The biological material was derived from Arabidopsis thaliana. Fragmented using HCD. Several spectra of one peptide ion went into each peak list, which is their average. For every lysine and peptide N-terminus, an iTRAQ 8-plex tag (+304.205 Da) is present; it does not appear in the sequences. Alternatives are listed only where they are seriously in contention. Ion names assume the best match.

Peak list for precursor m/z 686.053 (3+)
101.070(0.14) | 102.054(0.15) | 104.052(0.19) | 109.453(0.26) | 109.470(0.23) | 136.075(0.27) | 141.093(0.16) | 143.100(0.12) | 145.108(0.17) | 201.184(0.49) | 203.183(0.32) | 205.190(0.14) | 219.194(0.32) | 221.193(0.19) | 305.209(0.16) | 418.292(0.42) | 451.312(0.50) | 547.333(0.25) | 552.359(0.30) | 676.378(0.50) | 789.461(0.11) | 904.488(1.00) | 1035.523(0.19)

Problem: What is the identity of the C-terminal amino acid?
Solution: Lysine, symbol K.

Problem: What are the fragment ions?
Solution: 101.07 = Imm-Q; 102.05 = Imm-E; 104.05 = Imm-M; 305.21 = tag ion; 418.29 = b1; 451.31 = y1; 547.33 = b2; 552.36 = y2; 676.38 = b3; 789.46 = b4; 904.49 = b5; 1035.52 = b6

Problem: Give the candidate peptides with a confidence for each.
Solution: LEEIDMLQEVTK
ID confidence: 0.99

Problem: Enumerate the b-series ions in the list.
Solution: b1, b2, b3, b4, b5 and b6.

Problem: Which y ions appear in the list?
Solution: y1 and y2.

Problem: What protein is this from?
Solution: NADH dehydrogenase [ubiquinone] flavoprotein 1, mitochondrial (At5g08530, Q9FNN5), residues 429 to 440.